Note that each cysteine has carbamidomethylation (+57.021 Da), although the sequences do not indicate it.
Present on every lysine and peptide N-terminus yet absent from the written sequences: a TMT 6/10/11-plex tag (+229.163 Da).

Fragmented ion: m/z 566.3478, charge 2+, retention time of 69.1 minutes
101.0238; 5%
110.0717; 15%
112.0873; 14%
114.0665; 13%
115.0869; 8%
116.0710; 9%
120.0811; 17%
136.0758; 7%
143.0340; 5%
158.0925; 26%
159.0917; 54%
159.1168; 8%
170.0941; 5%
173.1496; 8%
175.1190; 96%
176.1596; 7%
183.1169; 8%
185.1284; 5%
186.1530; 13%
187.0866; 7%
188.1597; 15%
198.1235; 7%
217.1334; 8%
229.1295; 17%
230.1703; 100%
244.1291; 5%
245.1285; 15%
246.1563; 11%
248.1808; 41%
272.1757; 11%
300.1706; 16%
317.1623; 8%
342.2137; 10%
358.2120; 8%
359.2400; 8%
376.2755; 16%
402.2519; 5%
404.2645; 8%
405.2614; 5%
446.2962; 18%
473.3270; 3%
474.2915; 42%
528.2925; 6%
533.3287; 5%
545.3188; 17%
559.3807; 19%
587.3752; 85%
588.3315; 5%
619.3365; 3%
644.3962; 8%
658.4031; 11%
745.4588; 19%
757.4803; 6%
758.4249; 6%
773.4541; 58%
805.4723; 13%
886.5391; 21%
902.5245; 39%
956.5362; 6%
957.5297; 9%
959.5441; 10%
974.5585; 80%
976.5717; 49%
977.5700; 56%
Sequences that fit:
  PFLWLAR: near certain, 99%
Modifications: only the fixed ones; Theoretical neutral mass: 1130.6803 Da; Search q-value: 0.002; From protein: GTP-binding nuclear protein Ran (Ran, P62827); Measured neutral mass: 1130.681 Da
Fragment matches:
112.0873 immonium R-NH3
120.0811 immonium F
158.0925 y1-NH3+
159.0917 immonium W
175.1190 y1+
185.1284 int LA
229.1295 y2-NH3+
230.1703 intact tag
246.1563 y2+
272.1757 int LW-CO
300.1706 int LW
342.2137 y3-NH3+
359.2400 y3+
446.2962 a2+
474.2915 b2+
528.2925 y4-NH3+
545.3188 y4+
559.3807 a3+
587.3752 b3+
658.4031 y5+
745.4588 a4+
773.4541 b4+
805.4723 y6+
886.5391 b5+

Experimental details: This sample is of Mus musculus origin. Peptides were produced with trypsin as the protease. Mass spectrometer: Q Exactive. Fragmentation method: HCD.